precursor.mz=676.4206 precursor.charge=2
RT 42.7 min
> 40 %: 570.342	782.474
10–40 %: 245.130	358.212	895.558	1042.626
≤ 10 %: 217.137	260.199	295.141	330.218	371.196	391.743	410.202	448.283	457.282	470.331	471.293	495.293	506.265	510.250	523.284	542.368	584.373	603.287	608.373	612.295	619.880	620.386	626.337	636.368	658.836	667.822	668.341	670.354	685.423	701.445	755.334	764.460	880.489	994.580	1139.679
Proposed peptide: LVPFLPTNPILK
Probability: 99%
PTMs: none; Elemental formula: C67H110N14O15; Calculated mass: 1350.8275 Da; Precursor mass error: -0.6 ppm; Matched intensity: 90%; Precursor neutral mass: 1350.827 Da
Peaks accounted for: 782.474 y(7), 570.342 y(10)^2, 895.558 y(8), 358.212 internal PFL, 245.130 internal PF, 1042.626 y(9), 1139.679 y(10), 470.331 y(4), 636.368 internal PTNPIL, 685.423 y(6), 670.354 internal PFLPTN, 448.283 y(8)^2, 523.284 internal PTNPI, 584.373 y(5), 764.460 y(7)-18, 260.199 y(2), 391.743 y(7)^2, 457.282 b(4), 620.386 y(11)^2 iso1, 619.880 y(11)^2, 410.202 internal PTNP

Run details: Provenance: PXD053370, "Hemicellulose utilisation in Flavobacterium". Species of origin: Flavobacterium sp. F52. Sample details: material: whole cells; medium: minimal A medium with glucose. Digestion: trypsin. The instrument was Orbitrap Fusion.